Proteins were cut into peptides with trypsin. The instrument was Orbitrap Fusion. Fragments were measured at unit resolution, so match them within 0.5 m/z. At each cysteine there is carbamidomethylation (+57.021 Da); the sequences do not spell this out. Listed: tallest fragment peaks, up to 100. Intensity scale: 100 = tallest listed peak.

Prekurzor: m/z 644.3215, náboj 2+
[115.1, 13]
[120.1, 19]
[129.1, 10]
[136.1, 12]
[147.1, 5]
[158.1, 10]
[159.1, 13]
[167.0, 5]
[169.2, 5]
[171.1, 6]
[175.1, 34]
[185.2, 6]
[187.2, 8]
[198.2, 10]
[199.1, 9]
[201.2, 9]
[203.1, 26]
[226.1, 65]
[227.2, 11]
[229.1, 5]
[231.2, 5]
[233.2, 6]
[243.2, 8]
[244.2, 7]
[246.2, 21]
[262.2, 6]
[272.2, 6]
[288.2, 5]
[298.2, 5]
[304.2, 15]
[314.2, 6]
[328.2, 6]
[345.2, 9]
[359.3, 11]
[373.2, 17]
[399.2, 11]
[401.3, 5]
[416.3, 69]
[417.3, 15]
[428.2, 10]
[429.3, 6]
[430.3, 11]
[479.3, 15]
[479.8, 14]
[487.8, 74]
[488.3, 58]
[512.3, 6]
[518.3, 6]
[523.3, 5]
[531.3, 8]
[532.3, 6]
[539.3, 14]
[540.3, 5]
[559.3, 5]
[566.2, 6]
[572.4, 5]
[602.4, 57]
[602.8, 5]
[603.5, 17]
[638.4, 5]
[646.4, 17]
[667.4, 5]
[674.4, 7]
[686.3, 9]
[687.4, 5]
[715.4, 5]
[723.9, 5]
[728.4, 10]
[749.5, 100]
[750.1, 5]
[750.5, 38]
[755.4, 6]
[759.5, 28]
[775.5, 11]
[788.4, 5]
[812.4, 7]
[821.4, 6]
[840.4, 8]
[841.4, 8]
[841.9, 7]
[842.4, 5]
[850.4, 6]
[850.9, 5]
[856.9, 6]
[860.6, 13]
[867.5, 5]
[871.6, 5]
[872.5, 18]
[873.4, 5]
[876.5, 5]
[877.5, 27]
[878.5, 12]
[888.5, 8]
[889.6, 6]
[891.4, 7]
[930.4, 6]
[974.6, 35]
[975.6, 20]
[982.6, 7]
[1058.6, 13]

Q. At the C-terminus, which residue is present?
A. Arginine, written R.

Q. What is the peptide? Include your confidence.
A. (-17.03)-QMAPQFWGIAR (99%)

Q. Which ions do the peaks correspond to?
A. 175.1 -> y1; 246.2 -> y2; 359.3 -> y3; 416.3 -> y4; 602.4 -> y5; 749.5 -> y6; 877.5 -> y7; 974.6 -> y8; 487.8 -> y8++; 243.2 -> b2; 314.2 -> b3; 539.3 -> b5; 686.3 -> b6; 872.5 -> b7; 399.2 -> y4-NH3; 226.1 -> b2-NH3; 120.1 -> immonium F; 159.1 -> immonium W; 417.3 -> y4 isotope; 540.3 -> b5 isotope; 687.4 -> b6 isotope; 873.4 -> b7 isotope; 878.5 -> y7 isotope; 975.6 -> y8 isotope

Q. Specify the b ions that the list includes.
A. b2, b3, b5, b6 and b7.

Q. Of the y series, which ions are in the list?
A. y1, y2, y3, y4, y5, y6, y7 and y8.

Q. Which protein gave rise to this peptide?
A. Small ribosomal subunit protein eS4 (rps4e, A9A5I3), residues 13 to 23.